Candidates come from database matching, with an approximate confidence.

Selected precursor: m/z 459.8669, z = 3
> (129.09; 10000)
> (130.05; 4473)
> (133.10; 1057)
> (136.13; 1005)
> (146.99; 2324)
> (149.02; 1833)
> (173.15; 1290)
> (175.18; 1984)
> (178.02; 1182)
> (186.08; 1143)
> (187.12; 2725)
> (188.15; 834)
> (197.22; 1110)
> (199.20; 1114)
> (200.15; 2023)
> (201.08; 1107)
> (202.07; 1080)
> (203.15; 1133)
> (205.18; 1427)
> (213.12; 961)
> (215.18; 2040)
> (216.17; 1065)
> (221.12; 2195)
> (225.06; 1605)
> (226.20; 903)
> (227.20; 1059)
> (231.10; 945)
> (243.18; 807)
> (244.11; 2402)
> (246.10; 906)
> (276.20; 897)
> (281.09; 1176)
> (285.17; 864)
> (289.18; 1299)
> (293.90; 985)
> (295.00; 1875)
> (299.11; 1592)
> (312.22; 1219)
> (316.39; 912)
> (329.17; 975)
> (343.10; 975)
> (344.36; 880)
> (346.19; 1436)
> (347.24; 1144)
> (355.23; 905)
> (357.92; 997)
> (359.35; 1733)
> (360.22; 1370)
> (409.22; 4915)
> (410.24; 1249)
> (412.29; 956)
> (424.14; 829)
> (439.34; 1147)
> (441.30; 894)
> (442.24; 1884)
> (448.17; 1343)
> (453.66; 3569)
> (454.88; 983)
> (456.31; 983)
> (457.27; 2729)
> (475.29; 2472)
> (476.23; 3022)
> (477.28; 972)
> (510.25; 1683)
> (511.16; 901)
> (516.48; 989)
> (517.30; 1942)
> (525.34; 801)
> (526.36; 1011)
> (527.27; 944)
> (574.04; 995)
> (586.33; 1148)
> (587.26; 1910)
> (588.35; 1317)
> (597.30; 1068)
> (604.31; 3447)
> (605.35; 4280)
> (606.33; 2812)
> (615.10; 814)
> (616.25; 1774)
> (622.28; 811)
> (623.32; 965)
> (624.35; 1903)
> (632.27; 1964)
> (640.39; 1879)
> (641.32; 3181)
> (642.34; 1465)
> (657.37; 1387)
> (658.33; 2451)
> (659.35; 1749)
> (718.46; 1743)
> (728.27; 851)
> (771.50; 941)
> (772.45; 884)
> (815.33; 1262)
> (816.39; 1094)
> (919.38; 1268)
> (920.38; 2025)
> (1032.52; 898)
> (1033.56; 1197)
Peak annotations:
ion	m/z
y8++	453.66
y5	604.31
b7-H2O	641.32
y4	475.29
y1	175.18
b7-H2O isotope	642.34
y3	346.19
y10	1033.56
b11++	574.04
b10	1032.52
Leading candidate: DTQAGSVDEENGR
Match confidence: firm
PTMs: none
Molecular formula: C52H84N18O26
Calculated mass: 1376.5804 Da
Precursor error: -1.1 ppm
Share of listed intensity explained: 13%
Bond coverage: 7 of 12
Protein match: Set1/Ash2 histone methyltransferase complex subunit ASH2 (ASH2L, Q9UBL3)
Organism: Homo sapiens
Residues whose order the peaks leave open: D1-Q3, A4-G5, S6-D8

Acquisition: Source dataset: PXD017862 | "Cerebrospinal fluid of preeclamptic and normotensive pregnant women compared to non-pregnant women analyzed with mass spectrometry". Organism of origin: Homo sapiens. The sample: material: cerebrospinal fluid; clinical group: non-pregnant. Protease: trypsin. Acquisition: HCD on Orbitrap Fusion Lumos. The fragment scans are low resolution (about ±0.5 m/z).